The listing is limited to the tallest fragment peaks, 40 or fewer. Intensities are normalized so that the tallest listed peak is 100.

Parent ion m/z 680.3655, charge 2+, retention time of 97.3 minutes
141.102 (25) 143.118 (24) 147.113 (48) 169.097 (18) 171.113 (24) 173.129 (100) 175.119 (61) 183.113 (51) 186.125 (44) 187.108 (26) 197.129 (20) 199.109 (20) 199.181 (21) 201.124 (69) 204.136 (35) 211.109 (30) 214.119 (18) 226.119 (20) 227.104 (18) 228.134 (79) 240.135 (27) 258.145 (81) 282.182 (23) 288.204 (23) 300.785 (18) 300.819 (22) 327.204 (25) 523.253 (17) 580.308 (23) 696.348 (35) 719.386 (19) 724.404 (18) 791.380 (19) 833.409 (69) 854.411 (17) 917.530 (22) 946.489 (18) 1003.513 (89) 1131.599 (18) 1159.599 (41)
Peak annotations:
- 175.119: y1
- 288.204: y2
- 696.348: y5
- 833.409: y6
- 946.489: y7
- 1003.513: y8
- 1159.599: y10
- 580.308: y10^2
- 201.124: b2
- 258.145: b3
- 183.113: b2-18
- 240.135: b3-18
- 173.129: a2
- 143.118: int LG-28
- 171.113: int LG
- 214.119: int GVG
- 327.204: int LGVG
Likeliest peptide: SLGVGLHTFC(cam)IR
Posterior probability: 99%
Modifications: carbamidomethylation on C10
Chemical formula: C60H98N18O16S
Theoretical neutral mass: 1358.7129 Da
Error: +2.6 ppm
Bonds covered: 8 of 11
Protein: Solute carrier organic anion transporter family member 1A1 (Slco1a1, P46720)
Residues the ladder does not order: S1-L2, T8-C10

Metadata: Species sampled: Rattus norvegicus. The study asks how long-term dietary disulfiram changes the liver proteome in relation to its anti-obesity effects. Male Sprague-Dawley rats were fed standard diet alone or supplemented with a low or high dose of disulfiram for 12 weeks (8 per group). Livers were analysed by label-free proteomics. The sample: strain: Sprague-Dawley; material: liver; treatment: none (standard diet alone); dose: 0 mg/kg body weight; medium: standard diet; time: 12 weeks. Digestion enzyme: trypsin. Peptides were fragmented with HCD and the spectra were recorded on Q Exactive.